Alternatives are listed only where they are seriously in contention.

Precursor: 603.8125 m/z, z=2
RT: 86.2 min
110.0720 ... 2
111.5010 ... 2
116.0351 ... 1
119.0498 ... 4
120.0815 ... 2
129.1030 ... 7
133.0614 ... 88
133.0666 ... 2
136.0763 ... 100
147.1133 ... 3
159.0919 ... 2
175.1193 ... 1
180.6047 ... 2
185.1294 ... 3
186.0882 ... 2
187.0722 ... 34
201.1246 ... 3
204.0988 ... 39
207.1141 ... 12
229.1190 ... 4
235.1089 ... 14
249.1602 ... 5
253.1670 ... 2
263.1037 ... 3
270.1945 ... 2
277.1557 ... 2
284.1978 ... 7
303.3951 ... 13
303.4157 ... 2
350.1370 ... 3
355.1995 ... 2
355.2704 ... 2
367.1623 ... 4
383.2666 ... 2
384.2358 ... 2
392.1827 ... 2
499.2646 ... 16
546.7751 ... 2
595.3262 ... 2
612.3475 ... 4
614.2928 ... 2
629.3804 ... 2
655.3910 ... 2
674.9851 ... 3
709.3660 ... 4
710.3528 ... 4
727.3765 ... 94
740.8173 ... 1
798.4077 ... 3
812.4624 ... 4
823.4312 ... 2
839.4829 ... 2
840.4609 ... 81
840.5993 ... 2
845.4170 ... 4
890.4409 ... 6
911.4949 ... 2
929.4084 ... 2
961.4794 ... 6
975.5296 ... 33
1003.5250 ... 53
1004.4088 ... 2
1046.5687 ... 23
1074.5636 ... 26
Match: LRNDLDLYAN (very strong)
Formula: C52H83N15O18
Precursor mass error: +5.3 ppm
Intensity explained: 87%
Bonds covered: 8 of 9
Ion assignments:
mz,ion
133.0614,y1
204.0988,y2
367.1623,y3
270.1945,b2
384.2358,b3
499.2646,b4
612.3475,b5
727.3765,b6
840.4609,b7
1003.5250,b8
1074.5636,b9
116.0351,y1-NH3
186.0882,y2-H2O
187.0722,y2-NH3
350.1370,y3-NH3
253.1670,b2-NH3
595.3262,b5-NH3
709.3660,b6-H2O
710.3528,b6-NH3
823.4312,b7-NH3
812.4624,a7
975.5296,a8
1046.5687,a9
201.1246,internal-DL-CO
207.1141,internal-YA-CO
229.1190,internal-DL
235.1089,internal-YA
249.1602,internal-LY-CO
277.1557,internal-LY
392.1827,internal-DLY
136.0763,imm. Y

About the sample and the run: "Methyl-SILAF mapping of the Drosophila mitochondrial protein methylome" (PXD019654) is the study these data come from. The sample comes from Drosophila melanogaster. The protease here was trypsin. Fragmentation method: HCD.